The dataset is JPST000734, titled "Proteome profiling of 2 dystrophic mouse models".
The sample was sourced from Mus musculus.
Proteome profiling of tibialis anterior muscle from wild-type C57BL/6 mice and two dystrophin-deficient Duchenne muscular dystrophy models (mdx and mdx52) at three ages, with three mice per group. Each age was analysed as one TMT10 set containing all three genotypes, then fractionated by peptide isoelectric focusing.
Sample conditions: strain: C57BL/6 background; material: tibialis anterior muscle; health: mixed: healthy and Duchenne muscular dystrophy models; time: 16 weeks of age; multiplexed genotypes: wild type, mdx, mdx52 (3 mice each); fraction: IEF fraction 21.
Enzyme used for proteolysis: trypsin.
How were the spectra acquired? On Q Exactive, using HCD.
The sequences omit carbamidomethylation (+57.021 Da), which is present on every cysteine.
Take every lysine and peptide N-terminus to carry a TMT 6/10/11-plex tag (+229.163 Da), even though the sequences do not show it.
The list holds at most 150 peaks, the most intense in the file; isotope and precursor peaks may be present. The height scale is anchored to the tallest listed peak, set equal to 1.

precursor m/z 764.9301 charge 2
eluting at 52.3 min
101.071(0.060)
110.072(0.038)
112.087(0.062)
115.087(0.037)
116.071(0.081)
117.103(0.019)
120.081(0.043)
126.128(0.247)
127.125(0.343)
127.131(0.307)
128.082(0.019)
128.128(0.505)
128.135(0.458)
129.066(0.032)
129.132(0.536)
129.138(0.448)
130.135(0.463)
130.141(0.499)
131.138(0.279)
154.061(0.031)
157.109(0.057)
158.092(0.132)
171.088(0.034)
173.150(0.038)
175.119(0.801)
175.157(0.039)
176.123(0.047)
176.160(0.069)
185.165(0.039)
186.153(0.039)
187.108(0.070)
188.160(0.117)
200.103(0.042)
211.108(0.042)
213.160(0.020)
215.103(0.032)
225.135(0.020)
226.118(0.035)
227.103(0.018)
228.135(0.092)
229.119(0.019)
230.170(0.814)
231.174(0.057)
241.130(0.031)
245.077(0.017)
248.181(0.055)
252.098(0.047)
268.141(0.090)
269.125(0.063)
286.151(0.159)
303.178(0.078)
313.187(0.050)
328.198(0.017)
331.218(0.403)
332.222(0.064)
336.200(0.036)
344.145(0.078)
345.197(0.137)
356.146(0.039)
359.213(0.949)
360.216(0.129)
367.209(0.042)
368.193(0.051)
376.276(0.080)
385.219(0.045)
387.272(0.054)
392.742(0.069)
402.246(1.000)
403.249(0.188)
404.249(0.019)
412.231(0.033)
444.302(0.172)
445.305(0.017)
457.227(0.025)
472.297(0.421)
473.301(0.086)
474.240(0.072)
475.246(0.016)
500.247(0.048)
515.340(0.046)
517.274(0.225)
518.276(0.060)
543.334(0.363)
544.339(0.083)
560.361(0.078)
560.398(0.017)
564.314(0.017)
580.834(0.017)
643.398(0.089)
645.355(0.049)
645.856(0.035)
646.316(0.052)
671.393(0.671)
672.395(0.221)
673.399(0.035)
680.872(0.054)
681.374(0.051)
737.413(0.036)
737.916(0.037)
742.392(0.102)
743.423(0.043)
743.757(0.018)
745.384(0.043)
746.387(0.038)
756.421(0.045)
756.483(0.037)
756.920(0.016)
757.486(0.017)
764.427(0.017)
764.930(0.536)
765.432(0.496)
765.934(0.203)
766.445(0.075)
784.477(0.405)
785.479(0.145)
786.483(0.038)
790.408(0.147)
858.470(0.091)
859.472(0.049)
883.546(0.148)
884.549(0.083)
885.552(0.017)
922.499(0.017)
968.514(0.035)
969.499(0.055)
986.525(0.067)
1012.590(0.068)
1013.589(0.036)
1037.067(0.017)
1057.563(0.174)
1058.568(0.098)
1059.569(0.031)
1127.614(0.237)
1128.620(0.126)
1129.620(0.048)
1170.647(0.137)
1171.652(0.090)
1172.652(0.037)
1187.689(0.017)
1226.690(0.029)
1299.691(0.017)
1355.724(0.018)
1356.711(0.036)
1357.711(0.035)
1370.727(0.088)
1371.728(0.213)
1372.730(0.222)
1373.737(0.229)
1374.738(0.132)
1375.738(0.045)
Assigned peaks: y1+ at 175.119 | y2+ at 303.178 | y3+ at 402.246 | y4+ at 517.274 | y5+ at 646.316 | y6+ at 745.384 | y7+ at 858.470 | y8+ at 986.525 | y9+ at 1057.563 | y10+ at 1170.647 | b1+ at 359.213 | b2+ at 472.297 | b3+ at 543.334 | b4+ at 671.393 | b5+ at 784.477 | b6+ at 883.546 | b7+ at 1012.590 | b8+ at 1127.614 | b9+ at 1226.690 | y1-H2O+ at 157.109 | y1-NH3+ at 158.092 | y2-NH3+ at 286.151 | y3-NH3+ at 385.219 | y4-NH3+ at 500.247 | y8-H2O+ at 968.514 | y8-NH3+ at 969.499 | a1+ at 331.218 | a2+ at 444.302 | a3+ at 515.340 | a4+ at 643.398 | a5+ at 756.483 | precursor-NH3++ at 756.421 | precursor++ at 764.930 | internal LV-CO at 185.165 | internal DV-CO at 187.108 | internal AQ at 200.103 | internal VE-H2O at 211.108 | internal LV at 213.160 | internal DV at 215.103 | internal VQ at 228.135 | internal VE at 229.119 | internal ED at 245.077 | internal IAQ at 313.187 | internal VED at 344.145 | internal LVED at 457.227 | Q immonium at 101.071 | R-NH3 immonium at 112.087 | whole tag at 230.170 | reporter at 126.128 | reporter at 127.125 | reporter at 127.131 | reporter at 128.128 | reporter at 128.135 | reporter at 129.132 | reporter at 129.138 | reporter at 130.135 | reporter at 130.141 | reporter at 131.138 | y1+ isotope at 176.123 | whole tag isotope at 231.174 | a1+ isotope at 332.222 | b1+ isotope at 360.216 | y3+ isotope at 403.249 | y3+ 2nd isotope at 404.249 | a2+ isotope at 445.305 | b2+ isotope at 473.301 | y4+ isotope at 518.276 | b3+ isotope at 544.339 | b4+ isotope at 672.395 | b4+ 2nd isotope at 673.399 | y6+ isotope at 746.387 | precursor-NH3++ isotope at 756.920 | a5+ isotope at 757.486 | precursor++ isotope at 765.432 | precursor++ 2nd isotope at 765.934 | b5+ isotope at 785.479 | b5+ 2nd isotope at 786.483 | y7+ isotope at 859.472 | b6+ isotope at 884.549 | b6+ 2nd isotope at 885.552 | b7+ isotope at 1013.589 | y9+ isotope at 1058.568 | y9+ 2nd isotope at 1059.569 | b8+ isotope at 1128.620 | b8+ 2nd isotope at 1129.620 | y10+ isotope at 1171.652 | y10+ 2nd isotope at 1172.652
Top candidate: EIAQLVEDVQR - 99%
Elemental formula: C63[13C]4H114N17[15N]O22
Mass error: -0.2 ppm
Intensity explained: 82%
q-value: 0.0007
Protein: Homeobox protein cut-like 1 (Cux1, P53564)
Organism: Mus musculus
Precursor neutral mass: 1527.846 Da
Order not shown by the fragments: none